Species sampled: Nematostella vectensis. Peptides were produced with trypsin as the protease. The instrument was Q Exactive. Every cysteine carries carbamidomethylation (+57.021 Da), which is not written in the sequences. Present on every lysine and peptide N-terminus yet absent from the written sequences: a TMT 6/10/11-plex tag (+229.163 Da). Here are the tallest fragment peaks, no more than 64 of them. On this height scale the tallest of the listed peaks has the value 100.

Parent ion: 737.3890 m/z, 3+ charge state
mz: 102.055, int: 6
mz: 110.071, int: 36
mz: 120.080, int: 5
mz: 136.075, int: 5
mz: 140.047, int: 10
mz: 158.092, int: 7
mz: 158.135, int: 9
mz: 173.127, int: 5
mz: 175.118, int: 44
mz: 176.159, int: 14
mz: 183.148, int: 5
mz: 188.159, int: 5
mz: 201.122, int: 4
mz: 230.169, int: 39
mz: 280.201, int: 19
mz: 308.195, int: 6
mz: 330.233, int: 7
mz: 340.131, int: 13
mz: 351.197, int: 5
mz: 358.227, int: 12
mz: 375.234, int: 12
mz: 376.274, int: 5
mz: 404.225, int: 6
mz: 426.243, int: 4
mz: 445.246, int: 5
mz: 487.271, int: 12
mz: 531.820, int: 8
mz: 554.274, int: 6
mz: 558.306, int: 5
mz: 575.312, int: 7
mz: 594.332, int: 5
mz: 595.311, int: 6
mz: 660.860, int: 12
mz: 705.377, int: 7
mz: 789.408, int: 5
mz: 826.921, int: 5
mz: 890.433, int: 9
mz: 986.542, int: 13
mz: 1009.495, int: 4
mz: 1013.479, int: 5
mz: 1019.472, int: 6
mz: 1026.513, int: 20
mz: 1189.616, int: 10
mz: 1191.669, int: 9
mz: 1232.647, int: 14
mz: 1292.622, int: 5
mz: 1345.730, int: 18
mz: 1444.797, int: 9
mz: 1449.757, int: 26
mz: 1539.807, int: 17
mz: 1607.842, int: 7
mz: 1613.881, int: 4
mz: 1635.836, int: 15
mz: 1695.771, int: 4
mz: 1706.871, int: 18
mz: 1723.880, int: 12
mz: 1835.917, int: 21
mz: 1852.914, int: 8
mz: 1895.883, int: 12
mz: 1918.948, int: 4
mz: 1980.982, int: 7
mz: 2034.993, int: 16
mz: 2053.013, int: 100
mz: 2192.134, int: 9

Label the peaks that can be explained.
mz,ion
102.055,immonium E
120.080,immonium F
158.092,y1-NH3
175.118,y1
230.169,whole tag
330.233,a1
358.227,b1
375.234,y3
487.271,b2
531.820,b5^2
558.306,b3
575.312,y5
660.860,b7^2
705.377,b4
826.921,y11^2
890.433,y7
1019.472,y8
1191.669,b6
1449.757,b8
1607.842,a9
1635.836,b9
1706.871,b10
1723.880,y12
1835.917,b11
1852.914,y13
1918.948,b12-H2O

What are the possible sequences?
QEAFKEEEWAETVR (high)